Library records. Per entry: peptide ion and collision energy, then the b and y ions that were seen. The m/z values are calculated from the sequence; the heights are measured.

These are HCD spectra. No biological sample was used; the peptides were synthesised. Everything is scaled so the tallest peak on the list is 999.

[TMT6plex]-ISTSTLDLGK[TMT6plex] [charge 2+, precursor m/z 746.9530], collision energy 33
343.254 : 809 "b1",
376.276 : 230 "y1",
430.286 : 280 "b2",
433.297 : 440 "y2",
531.334 : 160 "b3",
546.381 : 999 "y3",
618.366 : 130 "b4",
661.408 : 220 "y4",
719.414 : 160 "b5",
774.492 : 120 "y5",
832.498 : 90 "b6",
875.540 : 90 "y6",
947.525 : 470 "b7",
962.572 : 100 "y7",
1060.609 : 90 "b8",
1063.620 : 90 "y8",
1117.630 : 40 "b9",
1150.652 : 330 "y9"

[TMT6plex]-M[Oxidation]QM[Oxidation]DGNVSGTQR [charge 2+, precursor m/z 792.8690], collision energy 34
175.119 : 285 "y1",
377.206 : 143 "b1",
461.247 : 143 "y4",
548.279 : 143 "y5",
767.327 : 214 "b4",
818.411 : 999 "y8",
933.438 : 71 "y9"

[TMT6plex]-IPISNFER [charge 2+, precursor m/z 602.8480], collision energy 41
175.119 : 609 "y1",
304.162 : 50 "y2",
343.254 : 739 "b1",
440.307 : 60 "b2",
451.230 : 60 "y3",
553.391 : 130 "b3",
565.273 : 50 "y4",
640.423 : 90 "b4",
652.305 : 140 "y5",
754.466 : 180 "b5",
765.389 : 70 "y6",
862.442 : 999 "y7",
901.534 : 20 "b6"

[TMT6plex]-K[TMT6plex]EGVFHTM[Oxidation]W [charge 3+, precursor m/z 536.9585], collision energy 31
205.097 : 80 "y1",
294.218 : 20 "b1(2+)",
352.133 : 150 "y2",
358.739 : 50 "b2(2+)",
387.250 : 60 "b3(2+)",
436.784 : 230 "b4(2+)",
453.180 : 70 "y3",
510.318 : 999 "b5(2+)",
578.848 : 629 "b6(2+)",
590.239 : 20 "y4",
629.371 : 160 "b7(2+)",
773.492 : 20 "b3",
872.561 : 70 "b4",
1019.629 : 130 "b5"

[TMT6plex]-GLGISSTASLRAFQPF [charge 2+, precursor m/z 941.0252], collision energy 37
166.086 : 200 "y1",
263.139 : 999 "y2",
287.192 : 733 "b1",
400.276 : 599 "b2",
457.297 : 999 "b3",
570.381 : 466 "b4",
636.877 : 333 "b11(2+)",
657.413 : 200 "b5",
672.396 : 133 "b12(2+)",
744.445 : 200 "b6",
745.930 : 400 "b13(2+)",
765.404 : 133 "y6",
809.959 : 999 "b14(2+)",
845.493 : 200 "b7",
858.486 : 200 "b15(2+)",
916.530 : 333 "b8",
1003.562 : 400 "b9",
1036.557 : 133 "y9",
1116.646 : 133 "b10",
1137.605 : 133 "y10",
1224.637 : 266 "y11",
1311.669 : 599 "y12",
1481.775 : 400 "y14",
1594.859 : 133 "y15"

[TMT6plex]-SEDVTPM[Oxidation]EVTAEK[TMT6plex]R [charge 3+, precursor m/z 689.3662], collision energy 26
175.119 : 250 "y1",
266.692 : 619 "y2(2+)",
317.202 : 80 "b1",
366.732 : 80 "y4(2+)",
417.256 : 70 "y5(2+)",
446.245 : 160 "b2",
466.790 : 420 "y6(2+)",
531.311 : 70 "y7(2+)",
532.377 : 40 "y2",
561.272 : 739 "b3",
653.355 : 739 "y9(2+)",
660.340 : 200 "b4",
703.879 : 100 "y10(2+)",
753.413 : 999 "y11(2+)",
761.388 : 629 "b5",
810.927 : 180 "y12(2+)",
833.504 : 120 "y5",
875.448 : 110 "y13(2+)",
946.490 : 370 "b13(2+)",
1134.519 : 130 "b8",
1305.703 : 40 "y9",
1534.714 : 160 "b12"

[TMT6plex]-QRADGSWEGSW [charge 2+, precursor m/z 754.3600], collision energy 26
205.097 : 330 "y1",
292.129 : 220 "y2",
349.151 : 60 "y3",
358.229 : 40 "b1",
478.193 : 30 "y4",
514.330 : 30 "b2",
515.767 : 150 "b7(2+)",
580.288 : 999 "b8(2+)",
585.367 : 50 "b3",
608.799 : 440 "b9(2+)",
652.315 : 999 "b10(2+)",
664.273 : 50 "y5",
700.394 : 619 "b4",
757.415 : 50 "b5",
808.326 : 150 "y7",
844.447 : 130 "b6",
1030.527 : 150 "b7",
1150.491 : 80 "y10",
1159.569 : 290 "b8",
1216.591 : 230 "b9",
1303.623 : 190 "b10"

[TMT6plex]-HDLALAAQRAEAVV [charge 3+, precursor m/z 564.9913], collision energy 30
118.086 : 140 "y1",
217.155 : 50 "y2",
241.632 : 20 "b2(2+)",
298.174 : 90 "b3(2+)",
333.692 : 180 "b4(2+)",
367.229 : 20 "b1",
390.234 : 120 "b5(2+)",
425.753 : 80 "b6(2+)",
461.271 : 10 "b7(2+)",
482.256 : 80 "b2",
595.340 : 50 "b3",
603.351 : 30 "b9(2+)",
638.870 : 40 "b10(2+)",
644.373 : 10 "y6",
666.377 : 220 "b4",
703.391 : 390 "b11(2+)",
738.910 : 999 "b12(2+)",
772.431 : 40 "y7",
779.461 : 50 "b5",
788.444 : 460 "b13(2+)",
843.468 : 70 "y8",
850.498 : 20 "b6",
914.505 : 90 "y9",
921.536 : 10 "b7",
1027.589 : 20 "y10"

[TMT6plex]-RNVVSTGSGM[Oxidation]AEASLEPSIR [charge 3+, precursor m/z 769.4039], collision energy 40
175.119 : 310 "y1",
193.639 : 20 "b1(2+)",
250.661 : 90 "b2(2+)",
288.203 : 40 "y2",
300.195 : 60 "b3(2+)",
349.729 : 70 "b4(2+)",
375.235 : 30 "y3",
386.271 : 50 "b1",
393.245 : 40 "b5(2+)",
443.769 : 40 "b6(2+)",
472.288 : 999 "y4",
500.314 : 20 "b2",
515.796 : 170 "b8(2+)",
544.307 : 519 "b9(2+)",
599.383 : 60 "b3",
601.330 : 150 "y5",
617.824 : 230 "b10(2+)",
653.343 : 50 "b11(2+)",
698.451 : 80 "b4",
714.414 : 180 "y6",
717.864 : 90 "b12(2+)",
753.383 : 30 "b13(2+)",
785.483 : 40 "b5",
796.899 : 40 "b14(2+)",
801.446 : 460 "y7",
872.484 : 569 "y8",
943.552 : 70 "b7",
1001.526 : 290 "y9",
1030.584 : 60 "b8",
1072.563 : 310 "y10",
1087.606 : 170 "b9"

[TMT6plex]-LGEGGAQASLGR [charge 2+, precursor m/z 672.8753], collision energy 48
175.119 : 889 "y1",
232.140 : 250 "y2",
343.254 : 460 "b1",
345.224 : 190 "y3",
400.276 : 270 "b2",
432.257 : 150 "y4",
503.294 : 160 "y5",
529.318 : 350 "b3",
586.340 : 270 "b4",
631.352 : 50 "y6",
643.361 : 999 "b5",
702.389 : 40 "y7",
714.398 : 539 "b6",
759.411 : 40 "y8",
816.432 : 230 "y9",
842.457 : 270 "b7",
913.494 : 80 "b8",
945.475 : 30 "y10",
1000.526 : 30 "b9",
1002.496 : 150 "y11"

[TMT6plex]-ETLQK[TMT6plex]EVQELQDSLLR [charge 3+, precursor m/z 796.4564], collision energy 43
175.119 : 899 "y1",
288.203 : 110 "y2",
359.213 : 460 "b1",
401.287 : 60 "y3",
460.260 : 340 "b2",
488.319 : 999 "y4",
529.834 : 150 "b5(2+)",
573.345 : 190 "b3",
594.355 : 360 "b6(2+)",
603.346 : 80 "y5",
643.890 : 160 "b7(2+)",
701.403 : 180 "b4",
707.919 : 140 "b8(2+)",
731.405 : 60 "y6",
772.440 : 200 "b9(2+)",
828.982 : 40 "b10(2+)",
843.983 : 10 "y12(2+)",
844.489 : 150 "y7",
893.012 : 20 "b11(2+)",
908.012 : 10 "y13(2+)",
950.525 : 60 "b12(2+)",
973.531 : 50 "y8",
1015.078 : 10 "y15(2+)",
1058.661 : 10 "b5",
1101.590 : 70 "y9",
1107.125 : 20 "b15(2+)",
1187.704 : 20 "b6",
1200.658 : 60 "y10",
1329.701 : 30 "y11"